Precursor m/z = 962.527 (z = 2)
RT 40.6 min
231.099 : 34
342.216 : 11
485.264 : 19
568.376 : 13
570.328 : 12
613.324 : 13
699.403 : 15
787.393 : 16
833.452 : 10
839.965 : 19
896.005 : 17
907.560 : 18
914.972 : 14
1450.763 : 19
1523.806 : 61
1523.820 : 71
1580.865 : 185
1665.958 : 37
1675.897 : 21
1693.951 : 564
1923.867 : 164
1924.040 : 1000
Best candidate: KQEVAGSSPELVNKLIPD [0.90]
Mods: none | Calculated mass: 1923.0313 Da | Bond coverage: 6 of 17 | Precursor neutral mass: 1923.039 Da | Peptide ends: one end was not made by the enzyme
Fragment ions: y2 at 231.099; internal-VNK at 342.216; b6 at 613.324; y6 at 699.403; b8 at 787.393; b17^2+ at 896.005; b14-NH3 at 1450.763; b15 at 1580.865; a16 at 1665.958; b16 at 1693.951; precursor at 1924.040

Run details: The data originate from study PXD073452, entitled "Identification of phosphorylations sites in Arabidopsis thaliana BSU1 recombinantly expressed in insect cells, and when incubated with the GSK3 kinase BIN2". The biological source of the sample is Arabidopsis thaliana. Protein digestion was performed with chymotrypsin.